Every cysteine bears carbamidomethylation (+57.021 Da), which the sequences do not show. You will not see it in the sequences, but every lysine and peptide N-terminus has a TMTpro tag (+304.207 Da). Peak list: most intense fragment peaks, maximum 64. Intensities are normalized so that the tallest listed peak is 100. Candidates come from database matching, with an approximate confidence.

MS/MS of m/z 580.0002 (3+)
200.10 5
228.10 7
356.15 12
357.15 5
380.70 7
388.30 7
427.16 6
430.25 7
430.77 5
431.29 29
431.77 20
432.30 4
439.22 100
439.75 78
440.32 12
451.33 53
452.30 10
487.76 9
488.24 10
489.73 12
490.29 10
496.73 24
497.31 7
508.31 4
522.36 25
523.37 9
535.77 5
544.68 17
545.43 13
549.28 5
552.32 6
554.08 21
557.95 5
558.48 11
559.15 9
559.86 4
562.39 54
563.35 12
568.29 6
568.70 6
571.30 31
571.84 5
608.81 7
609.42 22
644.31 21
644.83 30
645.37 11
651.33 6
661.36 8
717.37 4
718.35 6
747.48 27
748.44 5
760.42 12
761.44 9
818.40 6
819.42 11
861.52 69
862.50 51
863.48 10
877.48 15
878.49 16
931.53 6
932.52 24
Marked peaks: 380.70 is b5^2+; 430.25 is y5-H2O^2+; 431.29 is b6^2+; 439.22 is y5^2+; 451.33 is y1; 452.30 is y1 isotope; 489.73 is y6^2+; 522.36 is y2; 523.37 is y2 isotope; 608.81 is b9^2+; 644.83 is b10^2+; 651.33 is y3; 661.36 is b4; 760.42 is b5; 861.52 is b6; 877.48 is y5
Match: VGAEVTPEEAK
Posterior probability: 99%
Lower-ranked matches: nothing close
Formula: C64[13C]14H130N14[15N]4O25 | Precursor error: -1.0 ppm | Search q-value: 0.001 | Protein: Endoribonuclease L-PSP/chorismate mutase-like domain-containing protein (KY5_4335, A0A291QD08) | Protein positions: 55-65 | Species: Streptomyces formicae | Neutral mass: 1736.979 Da | Order not fixed by the main ion series: V1-E4, P7-E8

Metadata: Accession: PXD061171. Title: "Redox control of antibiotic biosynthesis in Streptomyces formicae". Sample: Streptomyces formicae. The sample: material: whole-cell biomass; medium: SFM agar; time: 5 days growth. The proteins had been digested by trypsin. Recorded with CID fragmentation (instrument: Orbitrap Eclipse). Expect fragment mass errors of up to 0.5 m/z.